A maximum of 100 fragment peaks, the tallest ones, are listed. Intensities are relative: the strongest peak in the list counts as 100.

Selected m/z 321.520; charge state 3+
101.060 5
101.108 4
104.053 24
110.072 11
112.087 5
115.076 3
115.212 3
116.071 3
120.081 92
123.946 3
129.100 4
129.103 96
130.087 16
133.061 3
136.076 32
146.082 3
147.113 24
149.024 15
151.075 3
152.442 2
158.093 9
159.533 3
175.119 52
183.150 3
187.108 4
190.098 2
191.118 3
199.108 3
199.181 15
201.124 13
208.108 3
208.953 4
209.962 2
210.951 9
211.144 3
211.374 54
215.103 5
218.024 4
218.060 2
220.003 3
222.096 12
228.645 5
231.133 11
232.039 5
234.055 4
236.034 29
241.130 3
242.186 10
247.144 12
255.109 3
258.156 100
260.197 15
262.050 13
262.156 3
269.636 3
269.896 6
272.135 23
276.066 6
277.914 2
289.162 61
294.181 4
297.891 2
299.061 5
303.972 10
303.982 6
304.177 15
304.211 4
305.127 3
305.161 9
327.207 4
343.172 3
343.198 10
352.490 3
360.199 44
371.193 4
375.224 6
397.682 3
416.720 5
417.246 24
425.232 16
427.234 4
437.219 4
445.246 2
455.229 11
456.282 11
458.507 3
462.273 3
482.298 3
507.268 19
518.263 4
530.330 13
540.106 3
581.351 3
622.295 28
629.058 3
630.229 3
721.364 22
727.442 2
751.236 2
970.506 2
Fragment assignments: 101.108 [immonium K] | 112.087 [immonium R-NH3] | 120.081 [immonium F] | 158.093 [y1-NH3] | 175.119 [y1] | 228.645 [b4^2] | 242.186 [b2] | 272.135 [y2-NH3] | 289.162 [y2] | 343.172 [y3-NH3] | 343.198 [int(KVD)] | 360.199 [y3] | 416.720 [y7-NH3^2] | 425.232 [y7^2] | 456.282 [b4] | 507.268 [y4] | 622.295 [y5] | 721.364 [y6]
Putative IDs: {"IKVDFANR": "firm"}
Chemical formula: C43H71N13O12
Share of listed intensity explained: 35%
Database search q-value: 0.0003
Protein: Msx2-interacting protein (Spen, Q62504)
Location: 583-590
Taxon: Mus musculus
Measured neutral mass: 961.538 Da
Residues whose order the peaks leave open: none

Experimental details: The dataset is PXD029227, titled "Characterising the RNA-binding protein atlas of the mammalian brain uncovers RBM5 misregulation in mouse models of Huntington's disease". Species sampled: Mus musculus. Brain hemispheres were dissociated to single cells, UV254-cross-linked or not, lysed in GndHCl and LysC-digested. Lysates were pre-cleared with empty beads (some samples), pulled down with oligo(dT), RNase-treated and trypsin-digested. Peptides were desalted on SCX/C18 StageTips and run by nanoLC-MS/MS on a Q Exactive HF with HCD DDA top12. Digestion enzyme: trypsin. Frag. method: HCD.